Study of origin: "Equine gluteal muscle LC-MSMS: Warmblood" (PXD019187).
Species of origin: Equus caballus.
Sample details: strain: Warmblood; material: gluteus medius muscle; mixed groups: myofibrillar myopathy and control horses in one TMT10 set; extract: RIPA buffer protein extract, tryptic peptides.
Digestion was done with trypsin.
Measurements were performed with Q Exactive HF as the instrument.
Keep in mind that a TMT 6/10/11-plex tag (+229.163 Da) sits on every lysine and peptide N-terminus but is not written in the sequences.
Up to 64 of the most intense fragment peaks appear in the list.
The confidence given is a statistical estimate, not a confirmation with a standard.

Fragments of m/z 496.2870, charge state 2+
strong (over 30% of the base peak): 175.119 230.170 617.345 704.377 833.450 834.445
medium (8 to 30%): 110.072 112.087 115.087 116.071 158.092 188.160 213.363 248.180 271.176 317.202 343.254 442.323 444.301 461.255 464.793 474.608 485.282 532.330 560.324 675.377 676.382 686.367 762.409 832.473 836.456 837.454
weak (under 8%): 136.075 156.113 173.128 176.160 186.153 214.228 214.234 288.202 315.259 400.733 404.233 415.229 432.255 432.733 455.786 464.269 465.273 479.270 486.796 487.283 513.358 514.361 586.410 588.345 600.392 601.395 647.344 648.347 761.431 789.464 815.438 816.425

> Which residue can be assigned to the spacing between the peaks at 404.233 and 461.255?
The two peaks differ by 57.022; this matches glycine (G), residue mass 57.021.

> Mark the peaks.
y1 175.119, y2 288.202, y4 432.255, y6 588.345, y7 675.377, b1 317.202, b2 404.233, b3 461.255, b4 560.324, b5 617.345, b6 704.377, y1-NH3 158.092, y2-NH3 271.176, y4-NH3 415.229, b6-H2O 686.367, a4 532.330, a6 676.382, p-H2O++ 487.283, immonium R-NH3 112.087, cleaved tag 230.170

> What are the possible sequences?
SSGVGSIR (0.99)

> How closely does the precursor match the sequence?
Theoretical m/z = 496.2903, thus error = -6.7 ppm.

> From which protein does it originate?
Alpha-protein kinase 3 (ZNF592, A0A3Q2H1S7), residues 500 to 507.

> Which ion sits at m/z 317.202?
The peak at m/z 317.202 belongs to b1, i.e. the first residue (S), charge 1+.

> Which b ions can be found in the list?
b1, b2, b3, b4, b5 and b6.